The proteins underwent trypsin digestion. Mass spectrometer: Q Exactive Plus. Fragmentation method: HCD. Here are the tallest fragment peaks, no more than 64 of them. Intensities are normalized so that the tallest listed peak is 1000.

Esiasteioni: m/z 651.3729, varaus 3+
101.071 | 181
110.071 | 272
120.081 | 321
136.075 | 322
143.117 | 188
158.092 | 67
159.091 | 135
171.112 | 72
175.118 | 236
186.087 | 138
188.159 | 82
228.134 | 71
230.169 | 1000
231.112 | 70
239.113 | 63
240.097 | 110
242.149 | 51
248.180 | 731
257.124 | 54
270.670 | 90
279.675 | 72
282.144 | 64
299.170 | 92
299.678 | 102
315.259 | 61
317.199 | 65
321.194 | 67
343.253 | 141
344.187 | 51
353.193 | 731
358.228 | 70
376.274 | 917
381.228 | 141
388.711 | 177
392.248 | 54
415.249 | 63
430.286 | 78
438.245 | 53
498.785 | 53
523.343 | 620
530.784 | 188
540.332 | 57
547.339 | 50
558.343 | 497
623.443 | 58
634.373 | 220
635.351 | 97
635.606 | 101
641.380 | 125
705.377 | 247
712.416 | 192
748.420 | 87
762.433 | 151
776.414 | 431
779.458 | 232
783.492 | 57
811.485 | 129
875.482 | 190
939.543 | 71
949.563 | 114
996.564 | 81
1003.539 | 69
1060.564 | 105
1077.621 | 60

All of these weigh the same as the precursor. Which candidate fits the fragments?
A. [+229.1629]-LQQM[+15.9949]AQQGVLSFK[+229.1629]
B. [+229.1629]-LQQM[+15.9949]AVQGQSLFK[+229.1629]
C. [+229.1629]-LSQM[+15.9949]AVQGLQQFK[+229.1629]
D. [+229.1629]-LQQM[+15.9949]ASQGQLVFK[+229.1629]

[+229.1629]-LSQM[+15.9949]AVQGLQQFK[+229.1629], option C. For the b and y ions, the match counts are 3 for A, 3 for B, 13 for C and 3 for D.

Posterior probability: 99%
Assigned peaks:
m/z 101.07: immonium Q
m/z 120.08: immonium F
m/z 230.17: tag ion
m/z 299.17: int. AVQ
m/z 315.26: a(1)
m/z 343.25: b(1)
m/z 376.27: y(1)
m/z 430.29: b(2)
m/z 523.34: y(2)
m/z 540.33: b(3)-H2O
m/z 558.34: b(3)
m/z 634.37: y(3)-NH3
m/z 641.38: b(4)-CH4SO
m/z 705.38: b(4)
m/z 712.42: b(5)-CH4SO
m/z 748.42: a(5)
m/z 762.43: y(4)-NH3
m/z 776.41: b(5)
m/z 779.46: y(4)
m/z 811.49: b(6)-CH4SO
m/z 875.48: b(6)
m/z 939.54: b(7)-CH4SO
m/z 949.56: y(6)
m/z 996.56: b(8)-CH4SO
m/z 1003.54: b(7)
m/z 1060.56: b(8)
m/z 1077.62: y(7)